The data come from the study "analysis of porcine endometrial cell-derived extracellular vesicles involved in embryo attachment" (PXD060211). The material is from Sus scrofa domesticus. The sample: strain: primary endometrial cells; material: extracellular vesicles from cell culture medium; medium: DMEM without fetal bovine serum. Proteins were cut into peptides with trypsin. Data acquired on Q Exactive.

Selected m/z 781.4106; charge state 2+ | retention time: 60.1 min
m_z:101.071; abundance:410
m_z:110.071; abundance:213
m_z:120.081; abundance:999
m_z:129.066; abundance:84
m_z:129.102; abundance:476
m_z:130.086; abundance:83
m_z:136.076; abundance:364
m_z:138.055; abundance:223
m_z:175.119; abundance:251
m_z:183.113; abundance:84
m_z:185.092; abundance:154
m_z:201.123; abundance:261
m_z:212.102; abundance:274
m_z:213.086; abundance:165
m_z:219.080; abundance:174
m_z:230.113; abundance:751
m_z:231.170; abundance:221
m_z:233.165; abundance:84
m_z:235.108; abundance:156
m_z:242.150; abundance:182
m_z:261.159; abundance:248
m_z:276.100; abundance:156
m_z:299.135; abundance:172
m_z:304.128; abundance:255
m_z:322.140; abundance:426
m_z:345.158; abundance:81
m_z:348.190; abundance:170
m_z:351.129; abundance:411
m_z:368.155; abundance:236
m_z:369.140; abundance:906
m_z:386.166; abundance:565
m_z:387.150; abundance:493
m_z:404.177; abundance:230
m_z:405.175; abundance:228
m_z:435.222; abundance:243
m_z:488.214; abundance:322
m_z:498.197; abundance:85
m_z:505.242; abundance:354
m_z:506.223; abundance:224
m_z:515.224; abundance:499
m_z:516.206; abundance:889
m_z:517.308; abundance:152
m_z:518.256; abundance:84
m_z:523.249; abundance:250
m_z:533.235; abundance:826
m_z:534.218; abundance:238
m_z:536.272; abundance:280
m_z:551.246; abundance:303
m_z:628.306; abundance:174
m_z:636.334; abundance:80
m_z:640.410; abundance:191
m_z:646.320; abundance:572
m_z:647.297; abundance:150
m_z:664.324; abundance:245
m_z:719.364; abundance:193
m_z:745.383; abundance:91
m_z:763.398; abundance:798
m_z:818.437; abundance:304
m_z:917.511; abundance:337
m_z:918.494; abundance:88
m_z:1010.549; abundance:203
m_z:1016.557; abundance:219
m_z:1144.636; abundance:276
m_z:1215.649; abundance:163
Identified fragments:
- immonium Q, 101.071
- y1, 175.119
- b3-CH4SO, 212.102
- b2, 219.080
- b3, 276.100
- y5, 517.308
- y7, 719.364
- y8, 818.437
- y9, 917.511
- y10, 1016.557
- y11, 1144.636
- y12, 1215.649
Candidates:
* AM(+15.99)GAAQVVVSDLSAAR	fairly confident
Modified residues: oxidation on M2
Share of listed intensity explained: 15%
Bond coverage: 10 of 15
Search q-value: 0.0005
Residues the ladder does not order: A1-M2, S10-D11, L12-A15